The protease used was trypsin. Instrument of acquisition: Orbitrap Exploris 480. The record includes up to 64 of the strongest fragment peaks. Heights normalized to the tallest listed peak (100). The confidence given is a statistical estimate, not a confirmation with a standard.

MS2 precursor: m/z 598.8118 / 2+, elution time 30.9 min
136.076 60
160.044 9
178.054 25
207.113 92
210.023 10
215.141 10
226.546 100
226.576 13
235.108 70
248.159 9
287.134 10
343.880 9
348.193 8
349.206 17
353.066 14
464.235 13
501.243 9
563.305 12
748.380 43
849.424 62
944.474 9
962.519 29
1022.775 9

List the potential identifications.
{"AYLTGQVDTTK": "99%"}

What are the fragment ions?
207.113 -> a2+; 235.108 -> b2+; 849.424 -> y8+; 136.076 -> imm(Y); 748.380 -> y7+; 962.519 -> y9+; 349.206 -> y3+; 464.235 -> y4+; 563.305 -> y5+; 287.134 -> internal TGQ; 215.141 -> internal LT; 248.159 -> y2+; 348.193 -> b3+

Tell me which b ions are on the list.
b2 and b3.

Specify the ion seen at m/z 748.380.
m/z 748.380, ion y7+, the last 7 residues (GQVDTTK), charge 1+.

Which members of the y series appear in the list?
y2, y3, y4, y5, y7, y8 and y9.

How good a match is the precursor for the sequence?
Since the calculated m/z is 598.8115, the error works out to +0.5 ppm.